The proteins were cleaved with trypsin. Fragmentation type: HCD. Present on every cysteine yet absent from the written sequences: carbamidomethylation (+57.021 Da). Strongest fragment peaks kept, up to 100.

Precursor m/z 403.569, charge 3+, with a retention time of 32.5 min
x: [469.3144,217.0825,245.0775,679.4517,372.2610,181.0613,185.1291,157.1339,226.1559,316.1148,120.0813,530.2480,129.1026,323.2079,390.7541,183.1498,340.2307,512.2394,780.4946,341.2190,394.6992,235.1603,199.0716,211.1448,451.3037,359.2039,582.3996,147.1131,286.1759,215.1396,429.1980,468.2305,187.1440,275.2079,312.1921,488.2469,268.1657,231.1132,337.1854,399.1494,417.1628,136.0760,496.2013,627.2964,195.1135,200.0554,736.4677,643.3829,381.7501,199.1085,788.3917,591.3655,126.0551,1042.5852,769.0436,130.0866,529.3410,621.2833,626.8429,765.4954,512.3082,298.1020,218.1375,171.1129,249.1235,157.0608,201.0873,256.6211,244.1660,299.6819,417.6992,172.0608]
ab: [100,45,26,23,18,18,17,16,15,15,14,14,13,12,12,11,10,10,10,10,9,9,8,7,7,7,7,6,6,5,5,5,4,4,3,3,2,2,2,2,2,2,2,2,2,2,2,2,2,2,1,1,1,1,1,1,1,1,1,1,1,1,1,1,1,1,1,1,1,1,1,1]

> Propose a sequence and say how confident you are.
DEAITPLPPKK
Certainty: confident, 99%
Could also be: nothing close

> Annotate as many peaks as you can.
y4 = 469.3144; a2 = 217.0825; b2 = 245.0775; y6 = 679.4517; y3 = 372.2610; internal AI = 185.1291; internal AI-28 = 157.1339; internal PK = 226.1559; b3 = 316.1148; b5 = 530.2480; y1-18 = 129.1026; internal PPK = 323.2079; y7(2+) = 390.7541; internal PL-28 = 183.1498; y6(2+) = 340.2307; b5-18 = 512.2394; y7 = 780.4946; y4(2+) = 235.1603; internal PL = 211.1448; y4-18 = 451.3037; y5 = 582.3996; y1 = 147.1131; internal AIT = 286.1759; internal IT = 215.1396; b4 = 429.1980; internal IT-28 = 187.1440; y2 = 275.2079; internal ITP = 312.1921; internal AIT-18 = 268.1657; b6 = 627.2964; internal PP = 195.1135; y7-18(2+) = 381.7501; internal TP = 199.1085; y1-17 = 130.0866; b3-18 = 298.1020; internal TP-28 = 171.1129; internal EA = 201.0873

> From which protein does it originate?
Mimecan (OGN, P20774), residues 76 to 86.